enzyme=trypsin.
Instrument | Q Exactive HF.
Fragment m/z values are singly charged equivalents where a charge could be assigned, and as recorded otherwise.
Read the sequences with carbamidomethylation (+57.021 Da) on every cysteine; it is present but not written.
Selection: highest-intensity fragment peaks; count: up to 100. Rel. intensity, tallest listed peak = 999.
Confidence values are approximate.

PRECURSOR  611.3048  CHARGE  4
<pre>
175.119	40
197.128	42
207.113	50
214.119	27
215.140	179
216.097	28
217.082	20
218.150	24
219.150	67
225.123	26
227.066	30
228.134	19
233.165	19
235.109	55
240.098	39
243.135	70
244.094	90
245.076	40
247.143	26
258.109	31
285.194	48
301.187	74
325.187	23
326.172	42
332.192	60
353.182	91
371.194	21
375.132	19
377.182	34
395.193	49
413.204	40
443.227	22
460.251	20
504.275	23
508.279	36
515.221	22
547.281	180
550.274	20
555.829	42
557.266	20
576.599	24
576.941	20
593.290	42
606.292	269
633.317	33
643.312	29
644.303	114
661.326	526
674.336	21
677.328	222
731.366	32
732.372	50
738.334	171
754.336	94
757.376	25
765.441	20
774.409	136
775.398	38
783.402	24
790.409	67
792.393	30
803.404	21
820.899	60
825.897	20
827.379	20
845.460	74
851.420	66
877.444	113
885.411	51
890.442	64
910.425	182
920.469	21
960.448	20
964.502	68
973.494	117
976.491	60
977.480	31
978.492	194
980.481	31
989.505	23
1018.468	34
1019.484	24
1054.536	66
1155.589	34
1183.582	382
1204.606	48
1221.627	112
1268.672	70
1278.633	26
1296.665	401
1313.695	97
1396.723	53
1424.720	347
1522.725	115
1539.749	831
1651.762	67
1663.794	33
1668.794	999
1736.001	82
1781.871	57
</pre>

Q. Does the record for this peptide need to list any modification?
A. No, none to report.

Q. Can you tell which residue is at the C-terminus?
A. Lysine, i.e. K.

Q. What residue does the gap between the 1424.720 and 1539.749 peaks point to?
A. Taking the difference yields 115.029, in agreement with aspartate (D), residue mass 115.027.

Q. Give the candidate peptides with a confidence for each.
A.
#1 RQIQQERDELQDEINSQNAK - 99%

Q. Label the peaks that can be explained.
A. 1668.794 [b13], 1539.749 [b12], 661.326 [y6], 1296.665 [b10], 1183.582 [b9], 1424.720 [b11], 547.281 [y5], 215.140 [int EL-28], 774.409 [y7], 1522.725 [b12-17], 644.303 [y6-17], 353.182 [int ELQ-18], 244.094 [int QD], 243.135 [int EL], 1268.672 [a10], 1651.762 [b13-17], 1054.536 [b8], 332.192 [y3], 1781.871 [b14], 1396.723 [a11], 395.193 [b9^3+], 245.076 [int DE], 240.098 [int QE-18], 1155.589 [a9], 1018.468 [y9], 258.109 [int QE], 227.066 [int DE-18], 643.312 [y6-18], 216.097 [int SQ], 225.123 [int EL-18], 757.376 [y7-17], 783.402 [b6], 218.150 [y2], 443.227 [y4-17], 371.194 [int ELQ], 460.251 [y4], 217.082 [int DE-28], 825.897 [b13-18^2+], 228.134 [int IN]

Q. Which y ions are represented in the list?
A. y2, y3, y4, y5, y6, y7 and y9.